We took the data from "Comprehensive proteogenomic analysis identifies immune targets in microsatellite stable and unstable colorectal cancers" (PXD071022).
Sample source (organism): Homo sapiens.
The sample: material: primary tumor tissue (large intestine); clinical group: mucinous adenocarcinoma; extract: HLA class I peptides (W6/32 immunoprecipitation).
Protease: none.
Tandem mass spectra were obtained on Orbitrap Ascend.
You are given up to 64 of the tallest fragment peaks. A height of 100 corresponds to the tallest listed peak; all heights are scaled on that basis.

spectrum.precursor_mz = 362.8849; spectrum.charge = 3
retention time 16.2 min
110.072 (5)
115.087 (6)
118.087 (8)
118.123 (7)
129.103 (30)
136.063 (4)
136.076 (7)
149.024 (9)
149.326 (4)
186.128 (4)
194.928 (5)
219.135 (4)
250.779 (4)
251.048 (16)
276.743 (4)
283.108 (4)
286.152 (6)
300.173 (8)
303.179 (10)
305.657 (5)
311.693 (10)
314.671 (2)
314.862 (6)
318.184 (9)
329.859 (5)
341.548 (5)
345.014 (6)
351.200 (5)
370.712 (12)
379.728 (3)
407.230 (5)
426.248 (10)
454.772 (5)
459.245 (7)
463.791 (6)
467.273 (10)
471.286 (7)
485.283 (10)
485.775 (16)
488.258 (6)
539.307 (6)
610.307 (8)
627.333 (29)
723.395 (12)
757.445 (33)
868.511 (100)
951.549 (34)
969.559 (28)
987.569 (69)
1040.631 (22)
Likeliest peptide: REANRLKTV 99%
Modifications: none | Molecular formula: C45H83N17O14 | Monoisotopic mass: 1085.6305 Da | Mass error: +2.1 ppm | Cleavages seen: 5 of 8 | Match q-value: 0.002 | Species: Homo sapiens | Measured neutral mass: 1085.633 Da | Order taken from the database: R1-E2, A3-R5
Explained peaks:
118.087: y1+
219.135: y2+
286.152: b2+
305.657: b5-NH3++
370.712: b6++
426.248: b7-NH3++
485.283: b8++
610.307: b5-NH3+
627.333: b5+
723.395: b6-NH3+
868.511: b7+
951.549: b8-H2O+
969.559: b8+